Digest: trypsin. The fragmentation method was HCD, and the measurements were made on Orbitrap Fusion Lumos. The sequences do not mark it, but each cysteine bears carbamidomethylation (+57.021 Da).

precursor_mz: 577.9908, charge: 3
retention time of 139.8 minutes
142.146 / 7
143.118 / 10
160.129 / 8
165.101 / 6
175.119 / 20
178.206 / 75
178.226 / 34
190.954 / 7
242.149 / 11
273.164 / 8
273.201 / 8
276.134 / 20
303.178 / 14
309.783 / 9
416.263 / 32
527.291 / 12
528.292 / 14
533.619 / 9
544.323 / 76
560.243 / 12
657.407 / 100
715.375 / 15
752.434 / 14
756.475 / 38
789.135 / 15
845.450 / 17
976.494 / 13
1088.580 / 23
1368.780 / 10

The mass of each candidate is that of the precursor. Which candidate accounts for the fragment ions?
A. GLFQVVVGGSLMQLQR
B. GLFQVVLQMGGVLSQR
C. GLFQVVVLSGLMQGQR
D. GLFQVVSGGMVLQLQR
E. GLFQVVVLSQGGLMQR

Answer: D
Series b and y, matched ions: 5 for A, 3 for B, 3 for C, 9 for D and 3 for E.

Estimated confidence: near certain
Assignments: {"175.12": "y1", "303.18": "y2", "416.26": "y3", "544.32": "y4", "657.41": "y5", "756.48": "y6", "1088.58": "y10", "845.45": "b9", "976.49": "b10", "143.12": "a2", "242.15": "int(LQ)", "276.13": "int(FQ)"}